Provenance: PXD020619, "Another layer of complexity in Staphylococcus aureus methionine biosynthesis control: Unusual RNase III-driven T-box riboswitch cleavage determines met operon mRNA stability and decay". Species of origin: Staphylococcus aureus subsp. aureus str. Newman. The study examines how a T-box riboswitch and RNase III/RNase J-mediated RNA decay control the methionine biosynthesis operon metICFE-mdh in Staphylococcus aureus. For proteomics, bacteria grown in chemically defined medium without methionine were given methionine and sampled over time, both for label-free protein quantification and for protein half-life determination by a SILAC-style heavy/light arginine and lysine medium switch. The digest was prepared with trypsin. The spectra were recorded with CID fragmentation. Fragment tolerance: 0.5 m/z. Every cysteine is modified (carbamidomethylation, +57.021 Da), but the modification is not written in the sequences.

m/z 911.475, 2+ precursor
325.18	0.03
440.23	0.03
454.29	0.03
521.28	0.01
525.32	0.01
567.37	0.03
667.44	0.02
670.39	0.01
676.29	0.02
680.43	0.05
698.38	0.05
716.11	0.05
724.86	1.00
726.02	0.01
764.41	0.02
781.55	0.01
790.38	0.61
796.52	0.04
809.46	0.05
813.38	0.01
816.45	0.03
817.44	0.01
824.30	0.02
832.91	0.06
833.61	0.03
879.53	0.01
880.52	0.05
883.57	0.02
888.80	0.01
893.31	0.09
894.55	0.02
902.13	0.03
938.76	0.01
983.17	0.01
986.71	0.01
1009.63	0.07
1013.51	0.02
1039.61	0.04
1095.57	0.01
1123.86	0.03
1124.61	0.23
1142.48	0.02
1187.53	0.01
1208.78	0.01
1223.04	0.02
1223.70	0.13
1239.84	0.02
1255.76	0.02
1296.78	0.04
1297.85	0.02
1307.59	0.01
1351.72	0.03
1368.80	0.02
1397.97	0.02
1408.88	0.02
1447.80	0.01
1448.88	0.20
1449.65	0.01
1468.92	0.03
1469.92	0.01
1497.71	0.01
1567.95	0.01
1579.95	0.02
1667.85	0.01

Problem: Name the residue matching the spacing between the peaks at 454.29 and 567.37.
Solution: The match is leucine or isoleucine (L/I): gap 113.08, residue mass 113.08.

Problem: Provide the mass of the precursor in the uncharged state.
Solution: Neutral mass = 2 × (m/z − 1.00728) = 1820.935 Da.

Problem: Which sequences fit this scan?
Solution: {"LEMPQVDEAELLEGLK[+8.0142]": 0.99}

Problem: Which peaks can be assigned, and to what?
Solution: y3 325.18; y4 454.29; y5 567.37; b6 698.38; y13²⁺ 724.86; y14²⁺ 790.38; b7-NH3 796.52; y7 809.46; y8 880.52; y9 1009.63; b9 1013.51; y10 1124.61; b10 1142.48; y11 1223.70; b11 1255.76; b12 1368.80; y13 1448.88; b13 1497.71; y14 1579.95; b15 1667.85

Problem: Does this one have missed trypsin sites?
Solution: No.

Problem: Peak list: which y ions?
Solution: y3, y4, y5, y7, y8, y9, y10, y11, y13 and y14.